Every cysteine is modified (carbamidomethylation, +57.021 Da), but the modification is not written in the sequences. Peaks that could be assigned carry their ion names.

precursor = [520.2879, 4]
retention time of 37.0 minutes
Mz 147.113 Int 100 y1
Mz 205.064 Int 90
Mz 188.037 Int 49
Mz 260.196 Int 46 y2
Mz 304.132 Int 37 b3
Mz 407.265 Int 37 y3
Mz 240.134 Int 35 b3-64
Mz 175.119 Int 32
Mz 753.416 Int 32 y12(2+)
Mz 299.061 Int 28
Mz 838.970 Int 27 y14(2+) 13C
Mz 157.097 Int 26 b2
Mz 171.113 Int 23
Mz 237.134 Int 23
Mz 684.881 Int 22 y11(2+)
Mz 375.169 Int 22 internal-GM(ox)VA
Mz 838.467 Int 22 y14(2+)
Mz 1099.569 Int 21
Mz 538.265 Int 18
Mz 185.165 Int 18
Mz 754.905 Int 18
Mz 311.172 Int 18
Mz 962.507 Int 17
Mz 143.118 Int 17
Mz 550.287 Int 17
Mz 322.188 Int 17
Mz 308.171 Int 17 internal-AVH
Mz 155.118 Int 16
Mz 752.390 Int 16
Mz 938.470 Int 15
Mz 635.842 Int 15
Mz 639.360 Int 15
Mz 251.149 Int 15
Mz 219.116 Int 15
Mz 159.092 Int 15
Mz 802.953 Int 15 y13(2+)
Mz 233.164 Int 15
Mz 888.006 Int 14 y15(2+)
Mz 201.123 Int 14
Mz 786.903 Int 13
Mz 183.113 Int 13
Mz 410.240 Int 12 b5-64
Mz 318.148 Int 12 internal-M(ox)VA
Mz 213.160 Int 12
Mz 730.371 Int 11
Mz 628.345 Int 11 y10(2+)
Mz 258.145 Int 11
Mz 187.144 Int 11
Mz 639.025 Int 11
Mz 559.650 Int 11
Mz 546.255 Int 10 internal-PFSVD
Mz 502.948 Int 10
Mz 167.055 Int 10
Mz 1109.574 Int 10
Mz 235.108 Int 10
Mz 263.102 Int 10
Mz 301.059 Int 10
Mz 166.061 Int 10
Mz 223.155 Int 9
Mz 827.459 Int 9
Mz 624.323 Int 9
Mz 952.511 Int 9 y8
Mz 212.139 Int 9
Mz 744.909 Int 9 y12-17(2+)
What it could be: {"VGM(ox)VAVHLFRPFSVDFLK": "98%"}
Modifications: oxidation on M3; Molecular formula: C99H152N24O23S; Calculated monoisotopic mass: 2077.1183 Da; Mass error: +2.0 ppm; Intensity explained: 41%; Cleavages seen: 11 of 17; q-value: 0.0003; Observed mass: 2077.122 Da; Residues whose order the peaks leave open: V1-G2, F9-R10, P11-D15

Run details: Digest: trypsin. For these measurements the instrument was Q Exactive and fragmentation was done by HCD.